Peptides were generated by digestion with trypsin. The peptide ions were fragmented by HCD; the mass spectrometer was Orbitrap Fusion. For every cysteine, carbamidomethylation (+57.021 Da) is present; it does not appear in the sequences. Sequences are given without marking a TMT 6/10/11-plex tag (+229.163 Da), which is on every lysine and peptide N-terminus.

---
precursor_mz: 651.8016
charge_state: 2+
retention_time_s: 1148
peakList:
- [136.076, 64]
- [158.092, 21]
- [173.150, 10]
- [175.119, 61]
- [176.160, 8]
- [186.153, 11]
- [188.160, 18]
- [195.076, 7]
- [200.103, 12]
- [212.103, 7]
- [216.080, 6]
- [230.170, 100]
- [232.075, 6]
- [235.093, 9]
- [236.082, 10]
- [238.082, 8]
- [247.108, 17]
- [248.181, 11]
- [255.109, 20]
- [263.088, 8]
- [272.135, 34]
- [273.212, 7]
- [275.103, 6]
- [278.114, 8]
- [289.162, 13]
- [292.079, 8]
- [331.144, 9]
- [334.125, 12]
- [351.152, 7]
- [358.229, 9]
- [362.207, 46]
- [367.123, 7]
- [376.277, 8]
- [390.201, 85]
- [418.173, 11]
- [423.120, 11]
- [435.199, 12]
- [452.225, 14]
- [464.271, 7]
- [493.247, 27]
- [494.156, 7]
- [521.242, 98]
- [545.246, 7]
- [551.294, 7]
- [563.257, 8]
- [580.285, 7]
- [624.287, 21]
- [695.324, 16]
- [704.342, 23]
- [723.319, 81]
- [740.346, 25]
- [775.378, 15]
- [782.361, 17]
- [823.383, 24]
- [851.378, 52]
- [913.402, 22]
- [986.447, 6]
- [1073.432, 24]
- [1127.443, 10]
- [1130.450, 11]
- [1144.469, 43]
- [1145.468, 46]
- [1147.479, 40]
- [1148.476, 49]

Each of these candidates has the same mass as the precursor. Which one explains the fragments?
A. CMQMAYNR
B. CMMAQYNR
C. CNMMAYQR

CMMAQYNR, choice B.

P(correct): 0.99
Explained peaks: 175.119: y1+; 289.162: y2+; 452.225: y3+; 580.285: y4+; 782.361: y6+; 913.402: y7+; 390.201: b1+; 521.242: b2+; 723.319: b4+; 851.378: b5+; 158.092: y1-NH3+; 272.135: y2-NH3+; 435.199: y3-NH3+; 563.257: y4-NH3+; 362.207: a1+; 493.247: a2+; 624.287: a3+; 695.324: a4+; 823.383: a5+; 200.103: int. AQ; 235.093: int. MM-CO; 263.088: int. MM; 278.114: int. YN; 331.144: int. MAQ; 334.125: int. MMA; 136.076: Y immonium; 230.170: whole tag